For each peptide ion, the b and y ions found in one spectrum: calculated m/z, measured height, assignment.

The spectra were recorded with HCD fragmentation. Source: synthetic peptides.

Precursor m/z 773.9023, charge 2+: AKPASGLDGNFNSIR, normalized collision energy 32
175.119 <0.09> <y1>;
200.139 <0.10> <b2>;
288.203 <0.02> <y2>;
297.192 <0.02> <b3>;
313.187 <0.18> <b7^2+>;
375.235 <0.03> <y3>;
489.278 <0.04> <y4>;
590.291 <0.04> <y11^2+>;
636.346 <0.04> <y5>;
674.336 <1.00> <y13^2+>;
738.384 <0.06> <y14^2+>;
740.394 <0.01> <b8>;
750.389 <0.02> <y6>;
807.411 <0.30> <y7>;
922.438 <0.26> <y8>;
1035.522 <0.06> <y9>;
1092.543 <0.19> <y10>;
1179.575 <0.37> <y11>;
1250.612 <0.14> <y12>;
1347.665 <0.36> <y13>

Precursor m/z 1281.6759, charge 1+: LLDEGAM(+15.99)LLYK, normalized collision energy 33
147.113 <0.09> <y1>;
227.175 <0.12> <b2>;
310.176 <0.32> <y2>;
342.202 <0.16> <b3>;
423.260 <0.30> <y3>;
471.245 <0.13> <b4>;
528.266 <0.09> <b5>;
536.344 <0.62> <y4>;
599.304 <0.50> <b6>;
683.380 <0.36> <y5>;
746.339 <1.00> <b7>;
754.417 <0.13> <y6>;
811.438 <0.26> <y7>;
859.423 <0.75> <b8>;
940.481 <0.32> <y8>;
972.507 <0.24> <b9>;
1055.508 <0.15> <y9>;
1135.570 <0.09> <b10>;
1168.592 <0.04> <y10>

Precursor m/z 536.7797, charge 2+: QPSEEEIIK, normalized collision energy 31
147.113 <0.94> <y1>;
260.197 <0.64> <y2>;
373.281 <0.24> <y3>;
472.750 <0.16> <y8^2+>;
502.324 <0.30> <y4>;
631.366 <0.68> <y5>;
760.409 <0.23> <y6>;
847.441 <1.00> <y7>;
926.447 <0.02> <b8>;
944.494 <0.06> <y8>

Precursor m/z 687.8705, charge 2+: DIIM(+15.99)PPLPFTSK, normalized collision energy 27
147.113 <0.04> <y1>;
229.118 <0.19> <b2>;
234.145 <0.04> <y2>;
342.202 <0.33> <b3>;
395.229 <0.03> <y7^2+>;
443.755 <0.10> <y8^2+>;
489.238 <0.21> <b4>;
517.273 <0.14> <y9^2+>;
573.815 <0.06> <y10^2+>;
579.314 <0.10> <y5>;
789.451 <0.10> <y7>;
796.427 <0.02> <b7>;
886.503 <1.00> <y8>;
1033.539 <0.14> <y9>;
1146.623 <0.03> <y10>

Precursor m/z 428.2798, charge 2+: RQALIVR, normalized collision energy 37
175.119 <1.00> <y1>;
235.148 <0.02> <b4^2+>;
274.187 <0.08> <y2>;
285.167 <0.04> <b2>;
341.224 <0.04> <b6^2+>;
356.204 <0.16> <b3>;
387.271 <0.07> <y3>;
469.288 <0.46> <b4>;
500.355 <0.09> <y4>;
571.393 <0.29> <y5>;
582.372 <0.54> <b5>;
681.441 <0.17> <b6>;
699.451 <0.29> <y6>

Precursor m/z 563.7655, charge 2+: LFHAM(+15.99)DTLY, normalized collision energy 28
182.081 <1.00> <y1>;
261.160 <0.01> <b2>;
295.165 <0.15> <y2>;
366.163 <0.03> <b6^2+>;
396.213 <0.01> <y3>;
398.219 <0.08> <b3>;
416.687 <0.25> <b7^2+>;
469.256 <0.06> <b4>;
473.229 <0.04> <b8^2+>;
616.291 <0.07> <b5>;
731.318 <0.10> <b6>;
832.366 <0.59> <b7>;
866.371 <0.01> <y7>;
945.450 <0.41> <b8>

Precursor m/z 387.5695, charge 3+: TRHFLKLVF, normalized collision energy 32
166.086 <1.00> <y1>;
258.156 <0.27> <b2>;
328.187 <0.19> <b5^2+>;
392.235 <0.24> <b6^2+>;
395.215 <0.35> <b3>;
448.777 <0.44> <b7^2+>;
542.283 <0.28> <b4>;
655.367 <0.50> <b5>;
783.462 <0.20> <b6>

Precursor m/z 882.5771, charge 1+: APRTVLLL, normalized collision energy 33
325.198 <0.83> <b3>;
426.246 <0.24> <b4>;
525.314 <0.28> <b5>;
638.398 <0.35> <b6>;
714.487 <0.92> <y6>;
751.482 <1.00> <b7>

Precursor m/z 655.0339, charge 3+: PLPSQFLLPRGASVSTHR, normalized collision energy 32
175.119 <0.05> <y1>;
211.144 <0.11> <b2>;
534.289 <0.05> <y10^2+>;
590.831 <0.04> <y11^2+>;
647.373 <0.06> <y12^2+>;
720.907 <0.10> <y13^2+>;
784.936 <0.10> <y14^2+>;
814.417 <0.01> <y8>;
828.452 <0.19> <y15^2+>;
876.979 <1.00> <y16^2+>;
933.521 <0.04> <y17^2+>

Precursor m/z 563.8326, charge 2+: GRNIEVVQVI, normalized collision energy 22
132.102 <0.11> <y1>;
231.170 <0.35> <y2>;
335.188 <0.04> <b6^2+>;
359.229 <0.09> <y3>;
384.722 <0.29> <b7^2+>;
441.257 <0.03> <b4>;
448.751 <0.81> <b8^2+>;
458.297 <0.04> <y4>;
498.285 <0.51> <b9^2+>;
570.299 <0.08> <b5>;
669.368 <0.31> <b6>;
768.436 <0.42> <b7>;
896.495 <1.00> <b8>;
995.563 <0.16> <b9>

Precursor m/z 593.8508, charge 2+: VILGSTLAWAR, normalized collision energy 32
175.119 <0.05> <y1>;
213.160 <0.44> <b2>;
246.156 <0.03> <y2>;
308.682 <0.01> <y5^2+>;
326.244 <0.03> <b3>;
383.265 <0.01> <b4>;
402.722 <0.01> <y7^2+>;
432.235 <0.06> <y3>;
487.775 <0.01> <y9^2+>;
503.272 <0.13> <y4>;
544.317 <0.01> <y10^2+>;
571.345 <0.01> <b6>;
616.357 <0.11> <y5>;
717.404 <0.11> <y6>;
804.436 <0.14> <y7>;
861.458 <0.67> <y8>;
974.542 <1.00> <y9>;
1087.626 <0.03> <y10>

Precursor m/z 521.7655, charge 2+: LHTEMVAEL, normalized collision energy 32
132.102 <1.00> <y1>;
251.150 <0.41> <b2>;
261.145 <0.07> <y2>;
332.182 <0.05> <y3>;
352.198 <0.13> <b3>;
391.697 <0.02> <b7^2+>;
456.218 <0.47> <b8^2+>;
481.241 <0.31> <b4>;
612.281 <0.71> <b5>;
711.349 <0.75> <b6>;
782.387 <0.53> <b7>